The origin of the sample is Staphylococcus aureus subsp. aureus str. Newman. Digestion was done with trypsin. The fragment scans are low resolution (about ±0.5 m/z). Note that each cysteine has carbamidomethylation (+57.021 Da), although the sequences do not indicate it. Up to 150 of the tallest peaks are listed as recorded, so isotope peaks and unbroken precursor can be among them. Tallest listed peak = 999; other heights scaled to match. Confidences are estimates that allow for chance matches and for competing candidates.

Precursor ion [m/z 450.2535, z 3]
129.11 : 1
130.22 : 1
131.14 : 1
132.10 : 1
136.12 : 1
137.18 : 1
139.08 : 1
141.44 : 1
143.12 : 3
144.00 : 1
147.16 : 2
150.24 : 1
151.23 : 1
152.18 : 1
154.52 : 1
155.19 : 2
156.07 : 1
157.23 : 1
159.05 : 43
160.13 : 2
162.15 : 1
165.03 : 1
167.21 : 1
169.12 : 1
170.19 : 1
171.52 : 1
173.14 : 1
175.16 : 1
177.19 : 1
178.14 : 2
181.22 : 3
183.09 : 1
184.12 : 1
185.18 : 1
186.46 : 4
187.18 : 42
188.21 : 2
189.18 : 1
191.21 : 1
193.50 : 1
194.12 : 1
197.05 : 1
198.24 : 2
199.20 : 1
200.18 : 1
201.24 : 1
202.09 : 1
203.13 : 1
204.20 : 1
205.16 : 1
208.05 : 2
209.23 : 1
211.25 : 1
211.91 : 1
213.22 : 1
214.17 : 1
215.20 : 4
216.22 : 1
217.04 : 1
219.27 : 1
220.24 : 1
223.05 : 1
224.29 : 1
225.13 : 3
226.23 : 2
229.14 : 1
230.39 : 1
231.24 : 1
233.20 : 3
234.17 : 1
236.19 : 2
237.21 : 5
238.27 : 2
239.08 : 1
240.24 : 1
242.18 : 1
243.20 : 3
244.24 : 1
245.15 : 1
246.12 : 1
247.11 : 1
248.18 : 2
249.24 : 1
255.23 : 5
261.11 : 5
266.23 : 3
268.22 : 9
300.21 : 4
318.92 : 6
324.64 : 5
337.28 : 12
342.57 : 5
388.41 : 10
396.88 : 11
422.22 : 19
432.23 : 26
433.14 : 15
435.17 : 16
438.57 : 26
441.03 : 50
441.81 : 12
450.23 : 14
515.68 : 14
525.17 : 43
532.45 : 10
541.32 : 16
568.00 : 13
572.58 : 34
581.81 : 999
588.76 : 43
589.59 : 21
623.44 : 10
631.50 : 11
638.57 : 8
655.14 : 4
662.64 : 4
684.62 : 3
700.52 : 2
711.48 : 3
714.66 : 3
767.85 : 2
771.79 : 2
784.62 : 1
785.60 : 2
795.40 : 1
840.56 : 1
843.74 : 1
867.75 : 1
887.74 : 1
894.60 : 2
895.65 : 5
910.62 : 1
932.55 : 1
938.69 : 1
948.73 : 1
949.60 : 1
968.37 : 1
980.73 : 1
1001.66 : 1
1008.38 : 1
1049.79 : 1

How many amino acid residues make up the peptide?
The peptide is 11 residues long.

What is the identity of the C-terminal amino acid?
Lysine, symbol K.

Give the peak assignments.
159.05 a2+, 187.18 b2+, 581.81 y9++, 588.76 b10-H2O++

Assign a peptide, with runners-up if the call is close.
SVLENCK[Label:13C(6)15N(2)]LELK[Label:13C(6)15N(2)]
Probability: 99%